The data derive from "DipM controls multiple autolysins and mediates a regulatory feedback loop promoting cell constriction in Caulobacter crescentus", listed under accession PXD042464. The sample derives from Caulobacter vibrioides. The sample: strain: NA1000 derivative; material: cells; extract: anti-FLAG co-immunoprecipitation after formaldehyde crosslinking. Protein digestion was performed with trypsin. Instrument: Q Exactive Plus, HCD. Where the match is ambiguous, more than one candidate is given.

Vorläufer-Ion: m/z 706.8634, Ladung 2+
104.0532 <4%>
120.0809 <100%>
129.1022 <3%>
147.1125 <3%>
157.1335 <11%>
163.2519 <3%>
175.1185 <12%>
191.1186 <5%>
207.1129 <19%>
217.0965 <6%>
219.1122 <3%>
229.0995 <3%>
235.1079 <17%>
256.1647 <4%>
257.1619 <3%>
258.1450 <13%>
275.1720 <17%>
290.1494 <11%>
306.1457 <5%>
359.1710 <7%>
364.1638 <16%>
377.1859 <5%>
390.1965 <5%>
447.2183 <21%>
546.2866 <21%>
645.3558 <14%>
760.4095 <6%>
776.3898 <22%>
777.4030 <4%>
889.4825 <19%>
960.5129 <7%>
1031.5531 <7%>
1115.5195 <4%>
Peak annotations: {"Imm-M": 104.0532, "Imm-F": 120.0809, "y1-H2O": 129.1022, "y1": 147.1125, "int. FA-CO": 191.1186, "a2": 207.1129, "b2-H2O": 217.0965, "int. FA": 219.1122, "b2": 235.1079, "int. AAL": 256.1647, "y2-H2O": 257.1619, "y2-NH3": 258.1450, "y2": 275.1720, "int. FAA": 290.1494, "int. SFA": 306.1457, "b3-H2O": 364.1638, "y3": 390.1965, "y4": 447.2183, "y5": 546.2866, "y6": 645.3558, "y7": 776.3898, "y8": 889.4825, "y9": 960.5129, "y10": 1031.5531}
Plausible peptides:
  FSFAALMVVGDQK, 99%
Formula: C65H101N15O18S
Precursor mass error: -3.3 ppm
Backbone bonds with an ion: 11 of 12
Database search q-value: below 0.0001
Source protein: Small ribosomal subunit protein uS5 (rpsE, B8H4F1)
Protein positions: 51-63
Neutral mass: 1411.712 Da